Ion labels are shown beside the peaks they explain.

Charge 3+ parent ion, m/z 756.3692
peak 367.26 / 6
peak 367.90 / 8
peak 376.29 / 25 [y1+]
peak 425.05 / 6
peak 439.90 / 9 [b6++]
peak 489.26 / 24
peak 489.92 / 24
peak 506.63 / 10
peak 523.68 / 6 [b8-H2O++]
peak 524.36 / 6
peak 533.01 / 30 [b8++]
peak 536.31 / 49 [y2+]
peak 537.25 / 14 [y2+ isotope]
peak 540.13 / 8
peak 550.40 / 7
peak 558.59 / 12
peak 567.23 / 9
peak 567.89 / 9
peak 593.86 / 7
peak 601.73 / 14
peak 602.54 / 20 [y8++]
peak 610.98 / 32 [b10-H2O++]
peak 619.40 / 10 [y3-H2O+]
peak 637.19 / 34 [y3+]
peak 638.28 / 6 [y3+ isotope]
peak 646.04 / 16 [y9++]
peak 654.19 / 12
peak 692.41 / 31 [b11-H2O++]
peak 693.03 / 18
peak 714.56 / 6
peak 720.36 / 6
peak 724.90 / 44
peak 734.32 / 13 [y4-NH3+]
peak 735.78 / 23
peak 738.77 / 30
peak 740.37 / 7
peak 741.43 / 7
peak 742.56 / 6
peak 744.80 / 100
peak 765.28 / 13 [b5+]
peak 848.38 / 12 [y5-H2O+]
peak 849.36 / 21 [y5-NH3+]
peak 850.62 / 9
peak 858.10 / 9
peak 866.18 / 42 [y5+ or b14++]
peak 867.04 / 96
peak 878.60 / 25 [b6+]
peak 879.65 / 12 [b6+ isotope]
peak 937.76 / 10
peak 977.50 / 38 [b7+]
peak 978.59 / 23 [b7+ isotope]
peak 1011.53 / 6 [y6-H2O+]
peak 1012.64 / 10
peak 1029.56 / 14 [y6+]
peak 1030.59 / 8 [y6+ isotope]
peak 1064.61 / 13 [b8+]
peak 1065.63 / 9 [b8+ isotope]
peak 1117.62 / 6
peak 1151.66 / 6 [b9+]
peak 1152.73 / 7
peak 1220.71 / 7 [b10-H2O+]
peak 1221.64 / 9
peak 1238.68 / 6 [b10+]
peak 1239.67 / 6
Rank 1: [TMT6plex]-TDGDFLVSSSYDNTC[Carbamidomethyl]K[TMT6plex], 0.99
PTMs: a TMT 6/10/11-plex tag on the N-terminus, carbamidomethylation on C15 and a TMT 6/10/11-plex tag on K16
Monoisotopic mass: 2266.0829 Da
Precursor error: +1.3 ppm
Explained intensity: 49%
Bond coverage: 9 of 15
Protein's organism: Paratrimastix pyriformis
Precursor neutral mass: 2266.086 Da
Residues the ladder does not order: T1-F5, Y11-N13

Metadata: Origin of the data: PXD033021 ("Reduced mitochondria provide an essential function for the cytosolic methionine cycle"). The origin of the sample is Paratrimastix pyriformis. Sample details: material: cells; tmt channels: differential centrifugation subcellular fractions (LOPIT). The protein sample was treated with trypsin for digestion. Setup: Orbitrap Fusion, CID. Low-resolution MS/MS; allow 0.5 m/z on fragment masses.